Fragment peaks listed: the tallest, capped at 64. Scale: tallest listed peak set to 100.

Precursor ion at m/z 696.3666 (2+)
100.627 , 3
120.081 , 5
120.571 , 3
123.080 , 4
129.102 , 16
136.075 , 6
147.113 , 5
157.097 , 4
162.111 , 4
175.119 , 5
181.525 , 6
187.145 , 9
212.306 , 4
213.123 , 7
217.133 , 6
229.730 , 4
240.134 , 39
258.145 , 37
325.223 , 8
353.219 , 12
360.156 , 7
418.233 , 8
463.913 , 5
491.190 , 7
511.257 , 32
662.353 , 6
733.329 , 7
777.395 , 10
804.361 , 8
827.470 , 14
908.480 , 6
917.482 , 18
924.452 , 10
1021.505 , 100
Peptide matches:
* GVTLPFDMLEAAK (prob. 99%)
Modifications: none
Formula: C63H102N14O19S
Explained intensity: 70%
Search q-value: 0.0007
Protein's organism: Pisum sativum
Precursor neutral mass: 1390.719 Da
Residues the ladder does not order: G1-V2, M8-L9, E10-A12
Fragment ions:
100.627 , 3 ?
120.081 , 5 imm F
120.571 , 3 ?
123.080 , 4 ?
129.102 , 16 a2
136.075 , 6 ?
147.113 , 5 y1
157.097 , 4 b2
162.111 , 4 ?
175.119 , 5 ?
181.525 , 6 ?
187.145 , 9 ?
212.306 , 4 ?
213.123 , 7 ?
217.133 , 6 ?
229.730 , 4 ?
240.134 , 39 b3-H2O
258.145 , 37 b3
325.223 , 8 ?
353.219 , 12 b4-H2O
360.156 , 7 int. PFD
418.233 , 8 y4
463.913 , 5 ?
491.190 , 7 ?
511.257 , 32 y9++
662.353 , 6 y6
733.329 , 7 int. PFDMLE
777.395 , 10 y7
804.361 , 8 ?
827.470 , 14 ?
908.480 , 6 ?
917.482 , 18 ?
924.452 , 10 y8
1021.505 , 100 y9

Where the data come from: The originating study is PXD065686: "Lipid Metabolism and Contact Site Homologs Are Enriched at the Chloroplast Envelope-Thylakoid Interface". organism=Lathyrus oleraceus. Recorded for this sample: material: chloroplast membrane fraction; extract: sucrose gradient membrane fraction, in-gel tryptic digest. The sample was digested using trypsin. Mass spectrometer: Orbitrap Eclipse.